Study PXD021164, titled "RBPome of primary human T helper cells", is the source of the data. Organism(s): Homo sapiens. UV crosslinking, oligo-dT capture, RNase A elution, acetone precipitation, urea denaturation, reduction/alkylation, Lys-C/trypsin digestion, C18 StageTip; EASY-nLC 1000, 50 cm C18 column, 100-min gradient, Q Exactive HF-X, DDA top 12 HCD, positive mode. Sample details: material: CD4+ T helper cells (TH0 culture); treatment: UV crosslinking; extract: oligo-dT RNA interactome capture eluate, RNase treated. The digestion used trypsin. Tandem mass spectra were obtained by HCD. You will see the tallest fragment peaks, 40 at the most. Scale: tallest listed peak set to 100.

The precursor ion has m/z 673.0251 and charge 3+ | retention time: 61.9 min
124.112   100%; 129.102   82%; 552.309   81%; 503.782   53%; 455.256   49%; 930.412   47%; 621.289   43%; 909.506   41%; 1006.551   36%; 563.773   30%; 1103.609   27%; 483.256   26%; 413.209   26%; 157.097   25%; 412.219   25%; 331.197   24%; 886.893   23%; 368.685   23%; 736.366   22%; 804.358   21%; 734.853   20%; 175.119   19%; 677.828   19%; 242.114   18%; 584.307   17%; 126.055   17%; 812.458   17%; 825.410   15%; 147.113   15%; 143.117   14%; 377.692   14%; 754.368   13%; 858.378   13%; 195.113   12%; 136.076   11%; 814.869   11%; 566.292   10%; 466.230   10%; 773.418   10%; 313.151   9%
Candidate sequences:
- [Carbamidomethyl]-SPAVATSTAAPPPPSSPLPSK: 65%
Labelled peaks:
124.112   100% <unassigned>; 129.102   82% <y1-H2O>; 552.309   81% <y11 2+>; 503.782   53% <y10 2+>; 455.256   49% <y9 2+>; 930.412   47% <unassigned>; 621.289   43% <unassigned>; 909.506   41% <y9>; 1006.551   36% <y10>; 563.773   30% <unassigned>; 1103.609   27% <y11>; 483.256   26% <b5>; 413.209   26% <unassigned>; 157.097   25% <y3-H2O 2+>; 412.219   25% <b4>; 331.197   24% <y3>; 886.893   23% <unassigned>; 368.685   23% <unassigned>; 736.366   22% <unassigned>; 804.358   21% <unassigned>; 734.853   20% <unassigned>; 175.119   19% <unassigned>; 677.828   19% <unassigned>; 242.114   18% <b2>; 584.307   17% <b6>; 126.055   17% <unassigned>; 812.458   17% <y8>; 825.410   15% <b9-H2O>; 147.113   15% <y1>; 143.117   14% <unassigned>; 377.692   14% <unassigned>; 754.368   13% <b8-H2O>; 858.378   13% <unassigned>; 195.113   12% <int PP>; 136.076   11% <unassigned>; 814.869   11% <unassigned>; 566.292   10% <b6-H2O>; 466.230   10% <int PPPSS>; 773.418   10% <unassigned>; 313.151   9% <b3>